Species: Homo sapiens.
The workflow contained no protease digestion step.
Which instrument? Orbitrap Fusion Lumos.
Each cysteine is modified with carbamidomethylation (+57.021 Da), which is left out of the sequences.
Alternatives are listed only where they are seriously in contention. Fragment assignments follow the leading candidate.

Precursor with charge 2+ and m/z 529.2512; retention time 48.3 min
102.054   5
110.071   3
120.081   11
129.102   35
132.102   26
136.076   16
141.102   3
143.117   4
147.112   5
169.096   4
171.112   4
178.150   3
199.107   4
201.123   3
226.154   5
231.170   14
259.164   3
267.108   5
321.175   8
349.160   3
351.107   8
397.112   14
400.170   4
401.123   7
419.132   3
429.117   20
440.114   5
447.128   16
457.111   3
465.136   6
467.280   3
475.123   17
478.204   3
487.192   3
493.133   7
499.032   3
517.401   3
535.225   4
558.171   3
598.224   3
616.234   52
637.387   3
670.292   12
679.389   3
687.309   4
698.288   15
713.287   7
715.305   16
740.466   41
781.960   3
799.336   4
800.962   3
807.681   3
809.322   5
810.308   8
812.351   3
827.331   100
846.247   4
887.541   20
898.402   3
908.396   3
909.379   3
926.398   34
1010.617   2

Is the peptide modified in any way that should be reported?
No modification to report.

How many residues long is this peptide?
9 residues in total.

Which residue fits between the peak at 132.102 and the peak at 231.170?
The spacing comes out at 99.068. That corresponds to valine (V), residue mass 99.068.

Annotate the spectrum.
827.331 = b7, 926.398 = b8, 132.102 = y1, 136.076 = Y immonium, 698.288 = b6, 231.170 = y2, 670.292 = a6, 810.308 = b7-NH3, 713.287 = int. PHEGYE, 809.322 = b7-H2O, 102.054 = E immonium, 535.225 = b5, 799.336 = a7, 898.402 = a8, 908.396 = b8-H2O, 478.204 = b4, 487.192 = int. HEGY, 909.379 = b8-NH3, 110.071 = H immonium, 349.160 = b3

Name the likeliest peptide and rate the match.
NPHEGYEVL
Confidence: 0.99

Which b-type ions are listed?
b3, b4, b5, b6, b7 and b8.

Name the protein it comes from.
C1q-related factor (C1QL1, O75973), residues 138 to 146.